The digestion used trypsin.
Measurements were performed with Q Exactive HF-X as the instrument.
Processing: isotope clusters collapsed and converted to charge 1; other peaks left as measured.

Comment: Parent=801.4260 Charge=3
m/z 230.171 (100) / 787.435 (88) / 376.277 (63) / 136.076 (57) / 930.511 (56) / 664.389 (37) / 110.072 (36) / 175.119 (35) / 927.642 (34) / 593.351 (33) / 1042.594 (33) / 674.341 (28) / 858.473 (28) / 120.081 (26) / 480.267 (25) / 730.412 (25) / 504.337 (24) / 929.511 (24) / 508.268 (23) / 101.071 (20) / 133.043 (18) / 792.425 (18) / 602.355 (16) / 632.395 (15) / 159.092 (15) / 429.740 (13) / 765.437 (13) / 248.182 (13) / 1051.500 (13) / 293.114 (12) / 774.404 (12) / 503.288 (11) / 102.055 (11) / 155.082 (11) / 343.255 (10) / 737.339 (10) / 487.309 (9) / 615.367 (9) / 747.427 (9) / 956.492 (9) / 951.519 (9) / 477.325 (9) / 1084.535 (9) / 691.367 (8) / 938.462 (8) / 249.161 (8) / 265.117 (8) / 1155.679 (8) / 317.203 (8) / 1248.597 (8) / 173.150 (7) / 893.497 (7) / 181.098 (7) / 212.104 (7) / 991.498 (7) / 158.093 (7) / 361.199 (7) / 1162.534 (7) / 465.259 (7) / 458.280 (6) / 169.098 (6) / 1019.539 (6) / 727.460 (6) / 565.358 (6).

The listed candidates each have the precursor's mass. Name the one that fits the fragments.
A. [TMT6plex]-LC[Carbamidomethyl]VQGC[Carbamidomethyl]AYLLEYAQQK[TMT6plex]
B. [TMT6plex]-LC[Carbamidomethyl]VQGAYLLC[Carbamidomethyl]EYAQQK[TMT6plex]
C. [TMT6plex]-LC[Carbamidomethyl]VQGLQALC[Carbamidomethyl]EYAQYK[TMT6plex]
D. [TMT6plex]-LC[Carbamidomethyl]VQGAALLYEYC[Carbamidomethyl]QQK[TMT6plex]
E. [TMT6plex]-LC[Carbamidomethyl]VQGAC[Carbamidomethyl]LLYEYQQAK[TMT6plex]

[TMT6plex]-LC[Carbamidomethyl]VQGAALLYEYC[Carbamidomethyl]QQK[TMT6plex], option D.

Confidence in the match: confident
Fragment matches: y1 = 376.277, y2 = 504.337, y3 = 632.395, y4 = 792.425, y6 = 1084.535, b1 = 343.255, b2 = 503.288, b3 = 602.355, b4 = 730.412, b5 = 787.435, b6 = 858.473, b7 = 929.511, b8 = 1042.594, b9 = 1155.679, y2-NH3 = 487.309, y3-NH3 = 615.367, y5-NH3 = 938.462, Q immonium = 101.071, E immonium = 102.055, C(cam) immonium = 133.043, Y immonium = 136.076, tag ion = 230.171